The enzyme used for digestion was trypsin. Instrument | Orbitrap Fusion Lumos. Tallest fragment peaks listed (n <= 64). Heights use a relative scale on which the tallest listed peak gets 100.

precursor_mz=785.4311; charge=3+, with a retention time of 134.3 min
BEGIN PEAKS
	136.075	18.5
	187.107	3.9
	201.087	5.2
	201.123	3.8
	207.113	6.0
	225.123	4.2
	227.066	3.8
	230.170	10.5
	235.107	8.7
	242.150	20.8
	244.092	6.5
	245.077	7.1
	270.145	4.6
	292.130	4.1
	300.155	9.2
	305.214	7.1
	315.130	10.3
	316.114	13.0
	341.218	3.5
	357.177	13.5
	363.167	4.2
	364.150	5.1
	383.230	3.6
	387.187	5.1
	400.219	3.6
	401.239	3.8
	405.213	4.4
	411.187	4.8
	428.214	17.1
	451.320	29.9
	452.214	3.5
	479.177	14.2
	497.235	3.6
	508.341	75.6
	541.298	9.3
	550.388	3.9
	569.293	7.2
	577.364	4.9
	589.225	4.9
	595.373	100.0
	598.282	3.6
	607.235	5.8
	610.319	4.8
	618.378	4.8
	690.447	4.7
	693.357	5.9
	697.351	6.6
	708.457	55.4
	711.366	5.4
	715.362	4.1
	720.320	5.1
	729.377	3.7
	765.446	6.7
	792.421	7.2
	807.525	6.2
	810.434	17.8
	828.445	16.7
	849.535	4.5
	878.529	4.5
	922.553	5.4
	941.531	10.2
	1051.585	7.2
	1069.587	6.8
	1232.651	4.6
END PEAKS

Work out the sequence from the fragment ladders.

The 3+ precursor at m/z 785.4311 corresponds to a neutral mass of 2353.271 Da.

y series, read from the C-terminus, starting from water plus a proton (19.018):
y1 451.320: +432.302 = K(+304.21)
y2 508.341: +57.021 = G
y3 595.373: +87.032 = S
y4 708.457: +113.084 = L/I
y5 807.525: +99.068 = V
y6 922.553: +115.028 = D
y7 1051.585: +129.032 = E
Going from the last y ion to the whole peptide (MH+): 1302.69 = a gap (residues unknown)

b ions in order from the N-terminus, measured from a proton (1.007):
b2 242.150: +241.143 = a gap consistent with L/I + Q
b3 357.177: +115.027 = D
b4 428.214: +71.037 = A
b5 541.298: +113.084 = L/I
b7 729.377: +188.079 = a gap consistent with G + M, or S + T
b8 828.445: +99.068 = V
b9 941.531: +113.086 = L/I
b10 1069.587: +128.056 = Q
b11 1232.651: +163.064 = Y

Joining the ladders at b 1232.651 and y 1051.585: 71.05 = A

These singly charged ions give only part of the sequence: [241.143]DAL[188.079]VLQYAEDVLSGK(tmtpro). Mass does not tell L from I, so L stands for either.

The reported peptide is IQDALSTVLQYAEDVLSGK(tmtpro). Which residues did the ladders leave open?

IQ weighs 241.143, for the gap of 241.143.
ST weighs 188.080, for the gap of 188.079.
Its calculated mass is 2353.270 Da, and the precursor gives 2353.271.

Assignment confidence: 0.99
Fragment ions:
ion	m/z
imm Y	136.075
internal AE	201.087
internal LS	201.123
internal YA-CO	207.113
b2-NH3	225.123
internal ED-H2O	227.066
internal YA	235.107
b2	242.150
internal QD	244.092
internal ED	245.077
internal QY	292.130
internal DAL	300.155
cleaved tag	305.214
internal QDA	315.130
internal AED	316.114
internal VLQ	341.218
b3	357.177
internal QYA	363.167
internal YAE	364.150
internal DALS	387.187
a4	400.219
internal LSTV	401.239
internal LQY	405.213
b4-NH3	411.187
b4	428.214
y1	451.320
internal YAED	479.177
y2	508.341
b5	541.298
y3-H2O	577.364
y3	595.373
b6-H2O	610.319
y4-H2O	690.447
y4	708.457
b7-H2O	711.366
b7	729.377
y5	807.525
b8-H2O	810.434
b8	828.445
y6	922.553
b9	941.531
y7	1051.585
b10	1069.587
b11	1232.651